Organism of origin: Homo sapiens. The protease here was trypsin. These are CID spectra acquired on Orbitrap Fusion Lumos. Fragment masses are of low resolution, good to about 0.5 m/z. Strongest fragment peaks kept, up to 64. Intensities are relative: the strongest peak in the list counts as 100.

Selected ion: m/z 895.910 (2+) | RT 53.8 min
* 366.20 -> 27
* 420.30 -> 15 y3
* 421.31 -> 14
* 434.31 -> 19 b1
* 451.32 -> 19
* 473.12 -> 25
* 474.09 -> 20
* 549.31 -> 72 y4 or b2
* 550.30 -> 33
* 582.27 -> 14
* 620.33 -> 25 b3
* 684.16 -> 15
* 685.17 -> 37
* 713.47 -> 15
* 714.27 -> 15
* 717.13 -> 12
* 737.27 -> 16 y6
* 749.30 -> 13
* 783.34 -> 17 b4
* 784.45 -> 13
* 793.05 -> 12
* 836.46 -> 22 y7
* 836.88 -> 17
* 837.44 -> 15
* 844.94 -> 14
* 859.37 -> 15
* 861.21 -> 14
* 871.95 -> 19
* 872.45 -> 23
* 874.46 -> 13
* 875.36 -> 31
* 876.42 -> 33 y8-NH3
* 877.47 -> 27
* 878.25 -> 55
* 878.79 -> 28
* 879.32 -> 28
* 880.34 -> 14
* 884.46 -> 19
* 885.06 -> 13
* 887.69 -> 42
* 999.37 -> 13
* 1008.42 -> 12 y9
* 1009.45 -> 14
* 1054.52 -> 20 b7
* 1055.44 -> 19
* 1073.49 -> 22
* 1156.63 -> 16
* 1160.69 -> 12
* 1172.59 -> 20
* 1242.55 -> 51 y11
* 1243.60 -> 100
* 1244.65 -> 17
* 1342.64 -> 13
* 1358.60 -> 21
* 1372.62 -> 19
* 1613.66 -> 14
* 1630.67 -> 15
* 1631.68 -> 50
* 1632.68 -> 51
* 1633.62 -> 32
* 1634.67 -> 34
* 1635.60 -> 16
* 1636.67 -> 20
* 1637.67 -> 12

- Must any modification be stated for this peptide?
  Yes. Modification list: a TMTpro tag on the N-terminus.

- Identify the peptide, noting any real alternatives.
  1. [+304.2071]-EDAYDGVTSENMR (confidence 0.99)

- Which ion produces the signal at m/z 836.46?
  Peak at m/z 836.46, assigned y7: the last 7 residues (VTSENMR), charge 1+.